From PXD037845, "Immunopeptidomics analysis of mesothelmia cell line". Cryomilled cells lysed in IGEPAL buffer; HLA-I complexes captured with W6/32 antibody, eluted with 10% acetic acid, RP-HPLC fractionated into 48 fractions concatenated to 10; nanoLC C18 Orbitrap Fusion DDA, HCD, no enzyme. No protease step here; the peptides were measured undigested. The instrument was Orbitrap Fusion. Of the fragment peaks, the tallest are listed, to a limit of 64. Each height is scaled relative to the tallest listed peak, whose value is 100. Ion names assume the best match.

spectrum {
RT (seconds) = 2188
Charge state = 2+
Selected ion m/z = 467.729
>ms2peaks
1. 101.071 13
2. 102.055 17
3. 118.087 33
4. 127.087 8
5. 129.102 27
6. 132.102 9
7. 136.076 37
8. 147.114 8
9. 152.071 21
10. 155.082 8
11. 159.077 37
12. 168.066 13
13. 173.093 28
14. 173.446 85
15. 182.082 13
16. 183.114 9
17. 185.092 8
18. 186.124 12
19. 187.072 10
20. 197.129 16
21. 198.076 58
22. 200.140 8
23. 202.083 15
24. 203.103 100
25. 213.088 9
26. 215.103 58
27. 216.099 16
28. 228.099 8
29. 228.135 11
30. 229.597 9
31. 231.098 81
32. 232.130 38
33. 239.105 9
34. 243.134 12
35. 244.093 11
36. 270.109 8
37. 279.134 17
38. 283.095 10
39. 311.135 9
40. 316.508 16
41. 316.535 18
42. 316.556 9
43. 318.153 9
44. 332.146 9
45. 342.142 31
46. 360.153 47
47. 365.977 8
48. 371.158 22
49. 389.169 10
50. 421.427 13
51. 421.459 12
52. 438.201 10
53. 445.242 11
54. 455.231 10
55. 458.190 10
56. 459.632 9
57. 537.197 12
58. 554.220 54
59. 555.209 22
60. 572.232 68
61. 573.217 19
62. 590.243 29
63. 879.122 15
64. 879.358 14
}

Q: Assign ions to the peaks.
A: 118.087 = y_1 +V, 232.130 = y_2 +N, 231.098 = b_2 +TE, 332.146 = b_3 +T, 389.169 = b_4 +G, 590.243 = b_6 +SN, 215.103 = y_2-NH3, 213.088 = b_2-H2O, 371.158 = b_4-H2O, 458.190 = b_5-H2O, 572.232 = b_6-H2O, 573.217 = b_6-NH3, 203.103 = a_2, 360.153 = int TGSN, 102.055 = imm. E

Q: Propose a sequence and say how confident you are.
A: TETGSNINV
Assignment confidence: near certain
Other contenders: none in contention

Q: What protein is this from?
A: Sister chromatid cohesion protein PDS5 homolog A (PDS5A, Q29RF7), residues 1162 to 1170.

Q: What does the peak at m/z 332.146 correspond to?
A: Peak at m/z 332.146, assigned b_3: the first 3 residues (TET), charge 1+.